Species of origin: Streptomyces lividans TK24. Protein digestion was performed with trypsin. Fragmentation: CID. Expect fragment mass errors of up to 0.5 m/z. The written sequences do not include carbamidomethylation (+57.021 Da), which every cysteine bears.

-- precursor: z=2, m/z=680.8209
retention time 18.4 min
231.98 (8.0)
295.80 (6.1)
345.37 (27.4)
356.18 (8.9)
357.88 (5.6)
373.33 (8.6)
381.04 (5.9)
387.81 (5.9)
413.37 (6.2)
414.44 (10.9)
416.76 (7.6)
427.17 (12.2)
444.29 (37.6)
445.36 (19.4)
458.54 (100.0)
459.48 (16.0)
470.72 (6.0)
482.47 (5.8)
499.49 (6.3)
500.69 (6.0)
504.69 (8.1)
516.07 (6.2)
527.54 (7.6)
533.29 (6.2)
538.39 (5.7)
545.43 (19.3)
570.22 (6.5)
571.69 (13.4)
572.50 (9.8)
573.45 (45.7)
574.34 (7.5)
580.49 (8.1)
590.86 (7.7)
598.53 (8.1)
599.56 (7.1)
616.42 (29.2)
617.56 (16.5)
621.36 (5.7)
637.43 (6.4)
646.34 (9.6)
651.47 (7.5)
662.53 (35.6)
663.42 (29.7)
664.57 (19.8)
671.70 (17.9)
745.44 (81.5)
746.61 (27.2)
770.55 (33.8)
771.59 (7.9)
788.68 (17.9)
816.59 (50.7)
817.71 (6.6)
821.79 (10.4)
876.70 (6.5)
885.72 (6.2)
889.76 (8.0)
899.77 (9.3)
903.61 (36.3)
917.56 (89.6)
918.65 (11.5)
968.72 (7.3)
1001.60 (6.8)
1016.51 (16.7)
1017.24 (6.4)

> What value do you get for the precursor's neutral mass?
That works out to 1359.627 Da: (m/z − 1.00728) × 2.

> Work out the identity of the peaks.
458.54 is y4, 573.45 is y5 +D, 745.44 is y7 +AT, 373.33 is y7++, 816.59 is y8 +A, 917.56 is y9 +T, 1016.51 is y10 +V, 637.43 is y13++ +DAA, 345.37 is b4, 444.29 is b5 +V, 545.43 is b6 +T, 616.42 is b7 +A, 788.68 is b9 +AT, 903.61 is b10 +D, 527.54 is b6-H2O, 598.53 is b7-H2O, 770.55 is b9-H2O, 459.48 is y4 isotope, 574.34 is y5 isotope, 746.61 is y7 isotope, 771.59 is b9-H2O isotope, 817.71 is y8 isotope, 918.65 is y9 isotope

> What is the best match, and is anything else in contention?
SDAAVTAATDPEGR (0.99)

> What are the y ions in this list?
y4, y5, y7, y8, y9, y10 and y13.